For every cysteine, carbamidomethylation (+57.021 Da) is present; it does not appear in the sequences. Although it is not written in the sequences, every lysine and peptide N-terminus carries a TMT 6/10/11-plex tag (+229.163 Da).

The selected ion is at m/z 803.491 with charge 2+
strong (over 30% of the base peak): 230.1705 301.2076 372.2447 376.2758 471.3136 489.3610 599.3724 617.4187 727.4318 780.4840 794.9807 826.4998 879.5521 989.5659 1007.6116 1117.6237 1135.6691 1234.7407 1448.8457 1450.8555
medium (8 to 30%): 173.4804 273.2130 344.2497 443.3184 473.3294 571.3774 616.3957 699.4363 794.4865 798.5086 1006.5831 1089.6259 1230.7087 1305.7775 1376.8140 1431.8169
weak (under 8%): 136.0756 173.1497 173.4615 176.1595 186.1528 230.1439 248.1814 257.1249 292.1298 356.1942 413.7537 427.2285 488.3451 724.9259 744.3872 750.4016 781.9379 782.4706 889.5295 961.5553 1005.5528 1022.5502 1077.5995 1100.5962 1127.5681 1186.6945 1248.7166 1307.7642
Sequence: AAVQQVYQLK
Assignment confidence: 99%
Formula: C68[13C]8H126N16[15N]2O19
Calculated mass: 1604.9656 Da
Bonds covered: 9 of 9
Source protein: Peptidase M20 dimerisation domain-containing protein (CHLRE_06g271700v5, A0A2K3DNF2)
Location: 447-456
Measured neutral mass: 1604.967 Da
Peak annotations: Imm-Y 136.0756 | tag ion 230.1705 | int QQ 257.1249 | a1 273.2130 | int YQ 292.1298 | b1 301.2076 | a2 344.2497 | int VQQ 356.1942 | b2 372.2447 | y1 376.2758 | int AVQQ 427.2285 | a3 443.3184 | b3 471.3136 | y2 489.3610 | a4 571.3774 | b4 599.3724 | y3 617.4187 | a5 699.4363 | b5 727.4318 | y4 780.4840 | precursor-18^2 794.4865 | precursor-17^2 794.9807 | a6 798.5086 | b6 826.4998 | y5 879.5521 | b7 989.5659 | y6 1007.6116 | a8 1089.6259 | b8-17 1100.5962 | b8 1117.6237 | y7 1135.6691 | b9 1230.7087 | y8 1234.7407 | y9 1305.7775

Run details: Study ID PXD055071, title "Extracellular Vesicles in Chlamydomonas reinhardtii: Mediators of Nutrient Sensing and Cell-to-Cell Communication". Organism(s): Chlamydomonas reinhardtii. Conditions of this sample: material: extracellular vesicles from culture medium. The proteins were cleaved with trypsin. The fragmentation method was HCD, and the measurements were made on Orbitrap Fusion.